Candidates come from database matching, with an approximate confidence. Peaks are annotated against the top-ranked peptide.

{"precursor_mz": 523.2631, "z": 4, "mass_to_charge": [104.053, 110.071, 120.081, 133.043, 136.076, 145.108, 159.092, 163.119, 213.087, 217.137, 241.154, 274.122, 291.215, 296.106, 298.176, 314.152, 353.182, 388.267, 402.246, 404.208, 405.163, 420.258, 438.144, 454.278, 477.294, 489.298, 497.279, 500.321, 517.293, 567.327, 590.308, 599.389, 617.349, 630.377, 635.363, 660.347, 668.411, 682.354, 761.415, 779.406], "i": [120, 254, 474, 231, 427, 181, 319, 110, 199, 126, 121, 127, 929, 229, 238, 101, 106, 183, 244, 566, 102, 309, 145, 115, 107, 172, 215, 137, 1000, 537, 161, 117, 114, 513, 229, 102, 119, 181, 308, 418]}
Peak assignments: 291.215: y1 | 420.258: y2 | 567.327: y3 | 682.354: y4 | 779.406: y5 | 404.208: b2 | 517.293: b3 | 630.377: b4 | 761.415: b5 | 402.246: y2-H2O | 489.298: a3 | 213.087: int. PD | 274.122: int. LC[Carbamidomethyl] | 405.163: int. MLC[Carbamidomethyl] | 438.144: int. C[Carbamidomethyl]YN | 104.053: immonium M | 120.081: immonium F | 133.043: immonium C(cam) | 136.076: immonium Y | 145.108: intact tag
Match: [iTRAQ4plex]-MQLIMLC[Carbamidomethyl]YNPDFEK[iTRAQ4plex], 0.99
PTMs: an iTRAQ 4-plex tag on the N-terminus, carbamidomethylation on C7 and an iTRAQ 4-plex tag on K14
Formula: C88[13C]6H148N20[15N]2O25S3
Theoretical neutral mass: 2089.0290 Da
Intensity explained: 69%
Cleavages seen: 9 of 13
Stretches of unproven order: M1-Q2, L6-N9

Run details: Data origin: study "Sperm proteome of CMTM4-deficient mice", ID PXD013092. Sample organism: Mus musculus. The sample: material: sperm; itraq mix: Cmtm4 knockout and wild type. The protease here was trypsin. Instrument = Q Exactive.